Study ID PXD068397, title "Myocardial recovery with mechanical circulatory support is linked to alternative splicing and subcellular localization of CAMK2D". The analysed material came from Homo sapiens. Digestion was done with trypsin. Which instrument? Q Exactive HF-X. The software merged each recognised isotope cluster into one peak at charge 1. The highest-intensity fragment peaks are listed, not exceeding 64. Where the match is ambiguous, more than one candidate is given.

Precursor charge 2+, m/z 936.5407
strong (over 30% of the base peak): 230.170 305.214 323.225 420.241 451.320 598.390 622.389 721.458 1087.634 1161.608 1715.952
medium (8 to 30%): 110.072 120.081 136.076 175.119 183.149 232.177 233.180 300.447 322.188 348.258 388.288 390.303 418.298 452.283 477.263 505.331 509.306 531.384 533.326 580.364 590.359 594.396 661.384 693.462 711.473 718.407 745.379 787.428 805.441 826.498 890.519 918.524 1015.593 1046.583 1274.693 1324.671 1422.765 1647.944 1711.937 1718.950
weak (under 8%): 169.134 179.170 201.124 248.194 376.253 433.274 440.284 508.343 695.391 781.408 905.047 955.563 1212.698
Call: (tmtpro)-DIQGSLQDIFK(tmtpro)
Posterior probability: 99%
Elemental formula: C72[13C]14H140N16[15N]4O25; Monoisotopic mass: 1871.0650 Da; Organism: Homo sapiens; Residues the ladder does not order: none
Ions assigned:
F immonium: 120.081
whole tag: 305.214
b1: 420.241
y1: 451.320
a2: 505.331
b2: 533.326
y2: 598.390
b3: 661.384
y3-H2O: 693.462
y3: 711.473
b4: 718.407
b5-H2O: 787.428
b5: 805.441
y4: 826.498
b6: 918.524
b7: 1046.583
b8: 1161.608
b9: 1274.693